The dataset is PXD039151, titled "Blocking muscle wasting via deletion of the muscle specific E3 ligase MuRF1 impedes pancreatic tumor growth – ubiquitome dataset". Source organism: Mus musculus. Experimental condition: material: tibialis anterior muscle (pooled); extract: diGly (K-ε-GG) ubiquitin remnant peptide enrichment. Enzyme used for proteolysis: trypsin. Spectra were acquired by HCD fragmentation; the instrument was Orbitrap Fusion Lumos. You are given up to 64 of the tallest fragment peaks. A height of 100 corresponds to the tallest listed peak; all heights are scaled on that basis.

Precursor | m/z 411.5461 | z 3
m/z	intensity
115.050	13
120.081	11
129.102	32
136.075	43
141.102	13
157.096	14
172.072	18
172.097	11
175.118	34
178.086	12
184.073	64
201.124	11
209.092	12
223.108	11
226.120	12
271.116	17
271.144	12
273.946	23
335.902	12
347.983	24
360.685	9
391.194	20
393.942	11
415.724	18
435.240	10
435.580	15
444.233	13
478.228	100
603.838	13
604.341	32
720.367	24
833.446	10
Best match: NGVEIK(gg)STDR (0.99)
Calculated mass: 1231.6157 Da | Backbone bonds with an ion: 7 of 9 | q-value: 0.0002 | Source protein: Titin (Ttn, A2ASS6) | Species: Mus musculus | Order not shown by the fragments: N1-G2, T8-D9
Annotated peaks:
ion	m/z
b2	172.072
y1	175.118
b3	271.144
y5(2+)	360.685
y3	391.194
y4	478.228
y5	720.367
y6	833.446